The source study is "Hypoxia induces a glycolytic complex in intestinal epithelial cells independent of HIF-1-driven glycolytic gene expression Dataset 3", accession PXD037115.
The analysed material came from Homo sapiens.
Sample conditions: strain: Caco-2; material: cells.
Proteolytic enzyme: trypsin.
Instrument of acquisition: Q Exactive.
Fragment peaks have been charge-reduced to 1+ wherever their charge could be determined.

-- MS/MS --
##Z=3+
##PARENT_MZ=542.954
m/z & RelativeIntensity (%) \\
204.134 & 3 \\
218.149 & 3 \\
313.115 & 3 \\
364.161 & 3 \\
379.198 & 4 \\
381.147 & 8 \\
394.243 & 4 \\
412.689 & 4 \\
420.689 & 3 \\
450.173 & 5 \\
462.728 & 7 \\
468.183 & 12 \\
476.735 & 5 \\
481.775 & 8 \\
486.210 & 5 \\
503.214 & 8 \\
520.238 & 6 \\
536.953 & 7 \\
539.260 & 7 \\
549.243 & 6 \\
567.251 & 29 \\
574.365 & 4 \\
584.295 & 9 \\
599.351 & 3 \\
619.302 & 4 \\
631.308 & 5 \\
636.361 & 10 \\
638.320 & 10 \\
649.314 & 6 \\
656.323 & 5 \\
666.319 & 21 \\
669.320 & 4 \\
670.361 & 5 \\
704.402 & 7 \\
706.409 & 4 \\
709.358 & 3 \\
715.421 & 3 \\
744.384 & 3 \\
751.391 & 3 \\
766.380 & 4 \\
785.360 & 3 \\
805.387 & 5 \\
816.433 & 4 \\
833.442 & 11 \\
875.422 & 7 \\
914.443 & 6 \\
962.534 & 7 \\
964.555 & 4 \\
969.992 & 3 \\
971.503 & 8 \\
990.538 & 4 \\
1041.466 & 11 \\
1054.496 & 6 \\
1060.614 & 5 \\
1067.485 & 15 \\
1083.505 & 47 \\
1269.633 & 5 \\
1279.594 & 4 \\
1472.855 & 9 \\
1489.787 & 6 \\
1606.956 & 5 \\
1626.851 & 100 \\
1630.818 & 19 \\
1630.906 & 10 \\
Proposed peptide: HNESVVKEMLELAK
Match confidence: almost certain, 99%
Alternative assignments: none
PTMs: none
Elemental formula: C70H119N19O23S
Theoretical neutral mass: 1625.8447 Da
Share of listed intensity explained: 47%
Cleavages seen: 10 of 13
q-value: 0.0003
Protein match: 26S proteasome non-ATPase regulatory subunit 14 (PSMD14, O00487)
Residues: 240-253
Neutral mass: 1625.840 Da
Identified fragments: [(218.149, "y2"), (381.147, "b3"), (450.173, "b4-H2O"), (468.183, "b4"), (503.214, "int EMLE"), (536.953, "parent-H2O³⁺"), (539.260, "a5"), (549.243, "b5-H2O"), (567.251, "b5"), (584.295, "b10²⁺"), (638.320, "a6"), (666.319, "b6"), (704.402, "y6"), (833.442, "y7"), (1054.496, "b9"), (1060.614, "y9"), (1279.594, "b11-NH3"), (1489.787, "y13"), (1626.851, "parent")]